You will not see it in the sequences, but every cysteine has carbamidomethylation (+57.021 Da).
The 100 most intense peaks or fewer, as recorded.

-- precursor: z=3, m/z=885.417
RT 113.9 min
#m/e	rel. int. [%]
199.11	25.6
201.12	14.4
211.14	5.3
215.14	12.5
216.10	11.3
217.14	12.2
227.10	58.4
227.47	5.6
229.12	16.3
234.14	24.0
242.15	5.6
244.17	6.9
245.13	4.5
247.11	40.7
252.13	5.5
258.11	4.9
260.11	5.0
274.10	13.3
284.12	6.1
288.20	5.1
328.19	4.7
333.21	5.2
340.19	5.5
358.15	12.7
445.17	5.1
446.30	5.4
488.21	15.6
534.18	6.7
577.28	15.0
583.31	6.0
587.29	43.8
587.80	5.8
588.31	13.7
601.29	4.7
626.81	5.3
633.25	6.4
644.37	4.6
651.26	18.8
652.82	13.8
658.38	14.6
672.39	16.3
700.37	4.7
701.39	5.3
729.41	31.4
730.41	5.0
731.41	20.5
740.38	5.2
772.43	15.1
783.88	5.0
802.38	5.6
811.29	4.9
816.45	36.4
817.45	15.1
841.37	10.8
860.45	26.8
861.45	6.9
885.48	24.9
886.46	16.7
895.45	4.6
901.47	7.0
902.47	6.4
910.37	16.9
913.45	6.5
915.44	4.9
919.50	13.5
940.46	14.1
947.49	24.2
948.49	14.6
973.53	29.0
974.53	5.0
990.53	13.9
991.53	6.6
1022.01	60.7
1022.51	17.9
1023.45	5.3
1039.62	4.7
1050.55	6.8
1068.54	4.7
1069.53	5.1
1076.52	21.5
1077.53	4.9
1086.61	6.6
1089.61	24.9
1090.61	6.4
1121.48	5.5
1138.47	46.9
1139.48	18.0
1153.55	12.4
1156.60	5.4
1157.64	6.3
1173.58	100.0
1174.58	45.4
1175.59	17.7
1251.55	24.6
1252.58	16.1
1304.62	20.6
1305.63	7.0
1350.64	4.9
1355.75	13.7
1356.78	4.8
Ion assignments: int. PE-CO at 199.11, int. LD-CO at 201.12, y4-NH3²⁺ at 215.14, int. PE at 227.10, int. LD at 229.12, y2 at 234.14, int. VC at 260.11, b3 at 274.10, int. GPE at 284.12, y6-NH3²⁺ at 328.19, y3 at 333.21, int. PEL at 340.19, int. MPE at 358.15, int. PEMS at 445.17, y4 at 446.30, int. CVLD at 488.21, b5-H2O at 534.18, y11²⁺ at 587.29, b6-H2O at 633.25, b6 at 651.26, y12²⁺ at 652.82, y6 at 672.39, y7 at 729.41, b7 at 811.29, y8 at 816.45, y8+i at 817.45, b8 at 910.37, y9 at 947.49, y9+i at 948.49, b9 at 1023.45, y10 at 1076.52, y10+i at 1077.53, b10 at 1138.47, b10+i at 1139.48, y11 at 1173.58, y11+i at 1174.58, y11+2i at 1175.59, b11 at 1251.55, y12 at 1304.62, y12+i at 1305.63, b12 at 1350.64
Candidates:
- SGEYDVCVLDLVMPEMSGPELVSK (confidence 99%)
PTMs: only the fixed ones
Elemental formula: C114H184N26O40S3
Share of listed intensity explained: 55%
Source protein: Response regulator (MXAN_0460, Q1DF43)
Protein positions: 169-192
Species: Myxococcus xanthus
Likely also present: SRPPEVTGEEAVSQVVAFNAGLELR, 3+, precursor 885.80. Ions: y2 at 288.20, y7 at 772.43, y8 at 919.50, y9 at 990.53, y10 at 1089.61, b11 at 1153.55

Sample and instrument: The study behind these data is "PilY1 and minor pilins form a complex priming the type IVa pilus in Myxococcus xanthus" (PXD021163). The specimen is from Myxococcus xanthus DK 1622. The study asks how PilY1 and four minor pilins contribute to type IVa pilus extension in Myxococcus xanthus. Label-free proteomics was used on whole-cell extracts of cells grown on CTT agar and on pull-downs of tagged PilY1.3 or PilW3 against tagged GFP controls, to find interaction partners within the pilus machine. Protease for the digest: trypsin. MS instrument: Q Exactive.